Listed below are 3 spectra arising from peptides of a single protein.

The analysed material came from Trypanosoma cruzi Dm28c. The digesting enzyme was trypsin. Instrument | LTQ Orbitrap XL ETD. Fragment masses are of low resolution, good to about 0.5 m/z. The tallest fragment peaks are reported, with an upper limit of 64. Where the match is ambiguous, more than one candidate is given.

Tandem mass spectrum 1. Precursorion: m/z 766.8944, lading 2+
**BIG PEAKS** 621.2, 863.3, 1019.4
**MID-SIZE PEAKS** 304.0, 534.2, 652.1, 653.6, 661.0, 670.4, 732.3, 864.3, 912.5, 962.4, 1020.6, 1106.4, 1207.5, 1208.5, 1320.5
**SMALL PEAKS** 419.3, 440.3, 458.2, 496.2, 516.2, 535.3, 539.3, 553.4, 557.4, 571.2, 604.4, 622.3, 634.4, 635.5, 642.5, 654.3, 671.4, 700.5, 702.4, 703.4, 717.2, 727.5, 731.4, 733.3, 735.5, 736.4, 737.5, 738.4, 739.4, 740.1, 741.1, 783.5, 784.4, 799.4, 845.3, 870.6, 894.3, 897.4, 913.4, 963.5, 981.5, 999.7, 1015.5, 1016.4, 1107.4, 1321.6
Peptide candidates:
- VIITSGVLESDDER	very high
Ions assigned:
y7 863.3
y5 621.2
y9 1019.4
y7 iso1 864.3
y11 1207.5
b7 670.4
y10 1106.4
y12++ 661.0
y6-H2O 732.3
b9 912.5
y2 304.0
y12 1320.5
y8 962.4
y4 534.2
y11 iso1 1208.5
y5 iso1 622.3
b6 571.2
b7 iso1 671.4
y6-H2O iso1 733.3
b5-H2O 496.2
y12 iso1 1321.6
y10 iso1 1107.4
b9 iso1 913.4
b8 783.5
y13++ 717.2
y4 iso1 535.3
y11++ 604.4
y4-H2O 516.2
y7-H2O 845.3
y8 iso1 963.5
b10-H2O 981.5
y3 419.3

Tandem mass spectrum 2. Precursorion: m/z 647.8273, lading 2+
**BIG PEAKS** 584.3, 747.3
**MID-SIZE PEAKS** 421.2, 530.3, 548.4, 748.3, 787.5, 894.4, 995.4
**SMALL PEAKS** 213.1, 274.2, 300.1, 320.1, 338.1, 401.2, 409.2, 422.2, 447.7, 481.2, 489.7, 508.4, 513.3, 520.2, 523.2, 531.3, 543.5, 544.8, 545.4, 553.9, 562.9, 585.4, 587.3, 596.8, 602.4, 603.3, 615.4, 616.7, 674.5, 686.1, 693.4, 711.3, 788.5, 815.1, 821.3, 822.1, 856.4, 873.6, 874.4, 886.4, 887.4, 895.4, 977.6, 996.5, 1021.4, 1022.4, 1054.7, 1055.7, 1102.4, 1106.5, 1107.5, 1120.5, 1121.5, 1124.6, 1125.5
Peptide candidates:
- GLETFYYFVR	very high
Ions assigned:
y5 747.3
y4 584.3
y3 421.2
y6 894.4
b5-H2O 530.3
y5 iso1 748.3
y7 995.4
b5 548.4
y7 iso1 996.5
b6 711.3
b7 874.4
y4 iso1 585.4
y6 iso1 895.4
y8-H2O++ 553.9
b6-H2O 693.4
b4 401.2
b9 1120.5
y8 1124.6
y8-H2O 1106.5
y8++ 562.9
y3 iso1 422.2
b5-H2O iso1 531.3
b7-H2O 856.4
a5 520.2
b8 1021.4
y2 274.2
y8 iso1 1125.5
b3 300.1
b8 iso1 1022.4
y6++ 447.7

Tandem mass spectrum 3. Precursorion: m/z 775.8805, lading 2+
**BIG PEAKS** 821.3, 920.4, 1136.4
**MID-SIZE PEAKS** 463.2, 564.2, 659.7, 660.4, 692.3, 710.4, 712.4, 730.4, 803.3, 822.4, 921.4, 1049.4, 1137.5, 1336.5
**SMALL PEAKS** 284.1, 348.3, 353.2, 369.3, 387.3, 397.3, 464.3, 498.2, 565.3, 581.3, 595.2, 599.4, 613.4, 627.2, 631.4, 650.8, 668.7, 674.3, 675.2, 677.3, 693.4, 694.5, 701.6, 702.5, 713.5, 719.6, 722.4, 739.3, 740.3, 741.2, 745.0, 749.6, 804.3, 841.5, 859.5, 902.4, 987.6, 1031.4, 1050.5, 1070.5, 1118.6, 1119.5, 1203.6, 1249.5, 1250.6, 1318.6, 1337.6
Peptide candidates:
- ITSISEVEQTDNSK	very high
Ions assigned:
y7 821.3
y10 1136.4
y8 920.4
y10 iso1 1137.5
y5 564.2
y9 1049.4
y6 692.3
y7 iso1 822.4
y8 iso1 921.4
y4 463.2
y12 1336.5
y13-H2O++ 710.4
b7 730.4
y7-H2O 803.3
b7-H2O 712.4
y12 iso1 1337.6
y11 1249.5
y6 iso1 693.4
y9 iso1 1050.5
b3-H2O 284.1
y6-H2O 674.3
b4-H2O 397.3
b11 1203.6
y4 iso1 464.3
y3 348.3
y12++ 668.7
y8-H2O 902.4
y9-H2O 1031.4
y10-H2O 1118.6
b8-H2O 841.5
b8 859.5
y11 iso1 1250.6
y5 iso1 565.3
b6-H2O 613.4
b7-H2O iso1 713.5
b6 631.4
b10-H2O 1070.5
y12-H2O 1318.6
a4 387.3

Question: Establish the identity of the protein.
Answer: Exon junction complex core component (Mago, Q5EFD2).

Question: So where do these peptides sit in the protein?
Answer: VIITSGVLESDDER (82-95), ITSISEVEQTDNSK (123-136), GLETFYYFVR (137-146).

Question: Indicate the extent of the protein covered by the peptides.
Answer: 23% (38 of 165 residues).